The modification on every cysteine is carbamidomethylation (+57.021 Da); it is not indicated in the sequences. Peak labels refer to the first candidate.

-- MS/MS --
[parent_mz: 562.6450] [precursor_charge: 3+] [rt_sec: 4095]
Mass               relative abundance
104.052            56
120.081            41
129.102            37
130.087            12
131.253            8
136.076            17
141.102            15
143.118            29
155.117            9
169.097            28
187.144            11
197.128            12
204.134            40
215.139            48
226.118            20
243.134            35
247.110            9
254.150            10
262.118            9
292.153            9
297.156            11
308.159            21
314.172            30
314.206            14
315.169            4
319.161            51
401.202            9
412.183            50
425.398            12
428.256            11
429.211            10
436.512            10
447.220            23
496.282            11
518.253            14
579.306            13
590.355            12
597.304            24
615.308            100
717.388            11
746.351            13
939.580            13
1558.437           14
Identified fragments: 615.31 y7, 104.05 imm. M, 319.16 y3, 412.18 int. PAGAN(+0.98), 215.14 a2, 204.13 y2, 129.10 y1-H2O, 243.13 b2, 314.17 b3, 169.10 int. PA, 447.22 y5, 308.16 y7^2+, 226.12 int. PAG, 141.10 int. PA-CO, 518.25 y6, 314.21 int. LSI, 746.35 y8, 130.09 y1-NH3, 297.16 int. PAGA, 496.28 b5-H2O, 401.20 int. EALS
Suggested sequence: LEALSITIVMPAGAN(+0.98)GK - 0.99
Bond coverage: 8 of 16
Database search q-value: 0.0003
From protein: Large ribosomal subunit protein bL9 (rplI, A0A0B7GV99)
Observed mass: 1684.913 Da
Order taken from the database: L1-E2, L4-V9, G13-A14, G16-K17

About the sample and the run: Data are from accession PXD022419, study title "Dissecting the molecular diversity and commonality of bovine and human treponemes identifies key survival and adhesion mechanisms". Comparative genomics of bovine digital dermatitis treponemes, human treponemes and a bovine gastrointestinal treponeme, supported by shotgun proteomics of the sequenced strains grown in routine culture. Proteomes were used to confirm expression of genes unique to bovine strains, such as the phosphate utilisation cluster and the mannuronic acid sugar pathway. Experimental condition: material: cell pellet. Enzyme used for proteolysis: trypsin. What were the spectra measured on? Q Exactive.